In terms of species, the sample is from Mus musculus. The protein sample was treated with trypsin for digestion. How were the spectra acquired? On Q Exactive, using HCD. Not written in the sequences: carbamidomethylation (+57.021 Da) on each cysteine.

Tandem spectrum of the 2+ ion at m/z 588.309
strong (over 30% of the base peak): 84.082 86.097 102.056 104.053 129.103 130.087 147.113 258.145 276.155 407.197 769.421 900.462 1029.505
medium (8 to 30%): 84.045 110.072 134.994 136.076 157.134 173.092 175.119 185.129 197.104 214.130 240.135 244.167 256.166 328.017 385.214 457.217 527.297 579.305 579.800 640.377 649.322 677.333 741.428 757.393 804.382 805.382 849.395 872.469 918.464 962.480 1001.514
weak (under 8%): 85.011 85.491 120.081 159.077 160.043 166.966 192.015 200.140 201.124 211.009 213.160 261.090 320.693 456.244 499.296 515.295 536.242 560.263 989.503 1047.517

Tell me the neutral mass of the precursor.
It is 1174.603 Da, since (m/z − 1.00728) × 2 gives that value.

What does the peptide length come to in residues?
A total of 10 residues.

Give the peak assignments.
m/z 147.113: y1 +K
m/z 276.155: y2 +E
m/z 407.197: y3 +M
m/z 536.242: y4 +E
m/z 649.322: y5 +L
m/z 849.395: y7 +AE
m/z 962.480: y8 +I
m/z 214.130: b2 +GR
m/z 527.297: b5 +IAE
m/z 640.377: b6 +L
m/z 320.693: b6^2
m/z 769.421: b7 +E
m/z 385.214: b7^2
m/z 900.462: b8 +M
m/z 1029.505: b9 +E
m/z 129.103: y1-H2O
m/z 130.087: y1-NH3
m/z 258.145: y2-H2O
m/z 197.104: b2-NH3
m/z 499.296: a5
m/z 741.428: a7
m/z 872.469: a8
m/z 1001.514: a9
m/z 579.305: precursor-H2O^2
m/z 579.800: precursor-NH3^2
m/z 157.134: int(IA-CO)
m/z 185.129: int(IA)
m/z 261.090: int(EM)
m/z 84.045: imm. E-H2O
m/z 84.082: imm. K-NH3
m/z 86.097: imm. L/I
m/z 102.056: imm. E
m/z 104.053: imm. M

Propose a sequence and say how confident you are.
GRIAELEMEK
Match probability: 99%
Not ruled out: none close

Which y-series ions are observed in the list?
y1, y2, y3, y4, y5, y7 and y8.